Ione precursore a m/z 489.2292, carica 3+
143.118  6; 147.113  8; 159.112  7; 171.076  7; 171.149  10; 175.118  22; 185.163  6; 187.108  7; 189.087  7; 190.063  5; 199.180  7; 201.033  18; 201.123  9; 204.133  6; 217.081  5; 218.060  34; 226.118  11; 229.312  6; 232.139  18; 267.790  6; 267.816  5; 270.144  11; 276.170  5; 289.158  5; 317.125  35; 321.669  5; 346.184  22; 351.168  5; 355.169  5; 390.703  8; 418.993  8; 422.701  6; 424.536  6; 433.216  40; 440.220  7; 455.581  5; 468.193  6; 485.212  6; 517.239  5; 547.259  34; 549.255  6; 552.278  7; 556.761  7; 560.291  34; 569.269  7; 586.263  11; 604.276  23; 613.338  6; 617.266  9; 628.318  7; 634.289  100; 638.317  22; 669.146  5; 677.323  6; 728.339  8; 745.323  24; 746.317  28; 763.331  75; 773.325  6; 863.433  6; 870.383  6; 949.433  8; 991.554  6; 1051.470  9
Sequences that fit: {"GC(cam)VVTSVESNSNGR": "99%"}
PTMs: carbamidomethylation on C2
Chemical formula: C56H96N20O24S
Error: +2.1 ppm
Source protein: Pleckstrin (PLEK, P08567)
Location: 294-307
Taxon: Homo sapiens
Measured neutral mass: 1464.666 Da
Explained peaks:
| m/z | ion |
|---|---|
| 634.29 | y6 |
| 763.33 | y7 |
| 433.22 | y4 |
| 317.13 | b3 |
| 547.26 | y5 |
| 218.06 | b2 |
| 746.32 | y7-NH3 |
| 745.32 | y7-H2O |
| 604.28 | b6 |
| 346.18 | y3 |
| 175.12 | y1 |
| 232.14 | y2 |
| 586.26 | b6-H2O |
| 617.27 | y6-NH3 |
| 201.12 | internal VT |
| 949.43 | y9 |
| 187.11 | internal SV |
| 159.11 | internal SV-CO |
| 171.08 | internal TS-H2O |
| 189.09 | internal TS |
| 422.70 | y8-H2O²⁺ |
| 190.06 | a2 |
| 517.24 | b5 |
| 217.08 | internal ES |

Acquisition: Species of origin: Homo sapiens. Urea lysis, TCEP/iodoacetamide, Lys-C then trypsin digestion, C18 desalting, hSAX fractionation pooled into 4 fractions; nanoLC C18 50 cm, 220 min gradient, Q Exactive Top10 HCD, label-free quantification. Digestion: trypsin. Fragmentation mode: HCD.